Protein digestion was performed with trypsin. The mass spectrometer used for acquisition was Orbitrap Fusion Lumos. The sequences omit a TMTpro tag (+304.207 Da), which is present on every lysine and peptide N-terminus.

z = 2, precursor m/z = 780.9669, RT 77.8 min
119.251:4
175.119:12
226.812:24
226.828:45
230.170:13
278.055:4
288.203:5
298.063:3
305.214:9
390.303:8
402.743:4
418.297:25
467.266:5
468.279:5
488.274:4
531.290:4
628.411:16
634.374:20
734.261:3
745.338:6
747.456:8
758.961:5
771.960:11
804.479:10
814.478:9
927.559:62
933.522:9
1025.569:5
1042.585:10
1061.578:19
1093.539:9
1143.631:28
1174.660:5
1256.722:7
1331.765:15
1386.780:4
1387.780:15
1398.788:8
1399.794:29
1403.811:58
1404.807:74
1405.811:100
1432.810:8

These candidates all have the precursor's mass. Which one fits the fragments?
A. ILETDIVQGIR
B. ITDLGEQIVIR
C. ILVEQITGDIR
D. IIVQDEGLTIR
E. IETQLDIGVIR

B, which is ITDLGEQIVIR.

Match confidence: 99%
Fragment annotation: 927.559 y8; 1143.631 y10; 418.297 b1; 634.374 b3; 1061.578 b7; 628.411 y5; 175.119 y1; 771.960 parent-H2O 2+; 1042.585 y9; 804.479 b5; 305.214 tag ion; 814.478 y7; 933.522 b6; 747.456 b4; 390.303 a1; 1174.660 b8; 1025.569 y9-NH3; 288.203 y2